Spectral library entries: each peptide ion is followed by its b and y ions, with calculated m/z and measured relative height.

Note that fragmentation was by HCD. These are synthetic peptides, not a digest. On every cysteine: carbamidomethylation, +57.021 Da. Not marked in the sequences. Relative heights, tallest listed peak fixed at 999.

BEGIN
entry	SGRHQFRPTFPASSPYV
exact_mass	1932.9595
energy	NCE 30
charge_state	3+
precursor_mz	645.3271
[908.948,296] [b16++]
[895.460,173] [y15++]
[827.416,12] [b15++]
[778.889,999] [b14++]
[735.373,197] [b13++]
[720.356,25] [y7]
[691.857,234] [b12++]
[607.812,395] [b10++]
[534.278,12] [b9++]
[465.234,37] [y4]
[438.221,25] [b4]
[435.228,12] [b7++]
[378.202,444] [y3]
[301.162,37] [b3]
[281.150,136] [y2]
[118.086,111] [y1]
END

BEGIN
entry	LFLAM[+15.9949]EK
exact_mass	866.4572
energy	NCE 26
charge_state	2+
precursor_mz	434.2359
[754.380,330] [y6]
[607.312,999] [y5]
[494.228,300] [y4]
[423.191,80] [y3]
[377.694,40] [y6++]
[374.244,20] [b3]
[304.160,20] [y5++]
[276.155,30] [y2]
[261.160,310] [b2]
[147.113,10] [y1]
END

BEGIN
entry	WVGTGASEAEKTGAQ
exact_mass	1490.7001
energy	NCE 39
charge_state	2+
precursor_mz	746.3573
[1206.560,157] [y13]
[1149.538,56] [y12]
[1048.491,112] [y11]
[991.469,56] [y10]
[920.432,225] [y9]
[833.400,135] [y8]
[704.357,415] [y7]
[673.323,45] [b14++]
[633.320,348] [y6]
[572.283,34] [b6]
[504.278,999] [y5]
[376.183,247] [y4]
[343.176,236] [b3]
[286.155,505] [b2]
[275.135,79] [y3]
[218.114,270] [y2]
[147.076,842] [y1]
END

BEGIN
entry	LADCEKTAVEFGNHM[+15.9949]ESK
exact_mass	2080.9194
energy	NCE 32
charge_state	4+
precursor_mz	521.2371
[1094.457,84] [y9]
[965.415,189] [y8]
[891.893,53] [y15++]
[889.408,53] [b8]
[860.377,42] [b15++]
[818.346,273] [y7]
[811.878,84] [y14++]
[761.325,63] [y6]
[747.356,116] [y13++]
[717.324,42] [b6]
[683.309,158] [y12++]
[656.952,999] [y17+++]
[647.282,116] [y5]
[645.945,21] [b17+++]
[633.273,641] [y16+++]
[632.785,74] [y11++]
[597.266,116] [y10++]
[594.931,179] [y15+++]
[559.263,11] [b10++]
[547.732,147] [y9++]
[510.223,126] [y4]
[483.211,389] [y8++]
[409.677,126] [y7++]
[381.166,42] [y6++]
[363.187,32] [y3]
[324.145,63] [y5++]
[300.155,53] [b3]
[234.145,358] [y2]
[185.128,273] [b2]
[147.113,137] [y1]
END

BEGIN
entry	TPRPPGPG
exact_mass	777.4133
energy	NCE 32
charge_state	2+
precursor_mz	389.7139
[677.373,719] [y7]
[606.336,999] [b6]
[580.320,559] [y6]
[452.262,50] [b4]
[424.219,569] [y5]
[355.209,190] [b3]
[339.190,420] [y7++]
[327.166,100] [y4]
[230.114,70] [y3]
[226.634,110] [b4++]
[199.108,90] [b2]
[173.092,999] [y2]
END

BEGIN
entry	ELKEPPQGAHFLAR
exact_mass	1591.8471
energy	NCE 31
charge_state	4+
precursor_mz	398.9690
[996.537,27] [y9]
[899.485,95] [y8]
[771.426,324] [y7]
[714.405,81] [y6]
[643.367,230] [y5]
[597.324,40] [b5]
[547.299,216] [y10++]
[506.309,999] [y4]
[500.271,135] [b4]
[498.772,472] [y9++]
[386.217,540] [y7++]
[371.229,40] [b3]
[365.202,81] [y10+++]
[359.240,459] [y3]
[357.706,67] [y6++]
[332.851,67] [y9+++]
[322.187,716] [y5++]
[246.156,216] [y2]
[243.134,13] [b2]
[175.119,310] [y1]
END

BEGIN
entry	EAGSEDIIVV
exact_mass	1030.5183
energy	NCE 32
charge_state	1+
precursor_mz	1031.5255
[914.447,62] [b9]
[815.378,259] [b8]
[702.294,900] [b7]
[589.210,999] [b6]
[474.183,99] [b5]
[345.140,185] [b4]
[258.108,49] [b3]
[217.155,25] [y2]
[201.087,25] [b2]
END

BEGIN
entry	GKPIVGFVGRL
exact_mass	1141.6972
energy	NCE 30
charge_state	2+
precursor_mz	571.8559
[957.588,579] [y9]
[860.535,120] [y8]
[747.451,649] [y7]
[648.383,519] [y6]
[591.361,70] [y5]
[543.345,20] [y10++]
[495.329,60] [b5]
[479.298,999] [y9++]
[444.293,60] [y4]
[396.261,40] [b4]
[374.229,10] [y7++]
[345.224,50] [y3]
[283.176,30] [b3]
[186.124,340] [b2]
END

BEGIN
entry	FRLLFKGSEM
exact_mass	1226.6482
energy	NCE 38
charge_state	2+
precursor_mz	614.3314
[1078.604,50] [b9]
[949.562,80] [b8]
[924.486,50] [y8]
[862.530,210] [b7]
[805.508,839] [b6]
[698.318,90] [y6]
[677.413,999] [b5]
[551.249,190] [y5]
[540.797,50] [y9++]
[539.806,170] [b9++]
[530.345,639] [b4]
[475.285,310] [b8++]
[431.769,260] [b7++]
[417.261,180] [b3]
[366.133,40] [y3]
[304.177,310] [b2]
[279.101,90] [y2]
[150.058,430] [y1]
END

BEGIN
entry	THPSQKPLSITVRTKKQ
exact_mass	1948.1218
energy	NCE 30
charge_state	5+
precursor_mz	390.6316
[860.531,60] [y7]
[759.484,20] [y6]
[679.352,20] [b6]
[660.415,40] [y5]
[635.896,50] [y11++]
[587.369,80] [y10++]
[551.257,40] [b5]
[530.827,120] [y9++]
[504.314,30] [y4]
[488.764,90] [b9++]
[487.311,160] [y8++]
[445.248,90] [b8++]
[430.769,999] [y7++]
[424.266,40] [y11+++]
[423.199,50] [b4]
[388.706,20] [b7++]
[380.245,150] [y6++]
[336.167,20] [b3]
[330.711,20] [y5++]
[326.179,10] [b9+++]
[287.515,20] [y7+++]
[275.171,90] [y2]
[239.114,639] [b2]
[147.076,300] [y1]
END

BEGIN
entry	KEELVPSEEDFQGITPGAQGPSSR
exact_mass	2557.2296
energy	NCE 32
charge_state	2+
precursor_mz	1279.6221
[1959.904,639] [y19]
[1862.852,30] [y18]
[1775.819,20] [y17]
[1702.817,50] [b15]
[1646.777,60] [y16]
[1601.769,50] [b14]
[1517.734,80] [y15]
[1431.664,50] [b12]
[1402.707,230] [y14]
[1303.605,30] [b11]
[1255.639,80] [y13]
[1156.537,80] [b10]
[1127.580,250] [y12]
[1070.559,50] [y11]
[1041.510,20] [b9]
[1029.990,20] [y20++]
[980.456,80] [y19++]
[957.475,410] [y10]
[912.467,30] [b8]
[856.427,809] [y9]
[783.425,20] [b7]
[759.374,40] [y8]
[702.353,50] [y7]
[696.393,30] [b6]
[631.316,100] [y6]
[599.340,999] [b5]
[503.257,190] [y5]
[500.271,210] [b4]
[446.236,70] [y4]
[387.187,150] [b3]
[262.151,10] [y2]
[258.145,190] [b2]
[175.119,40] [y1]
END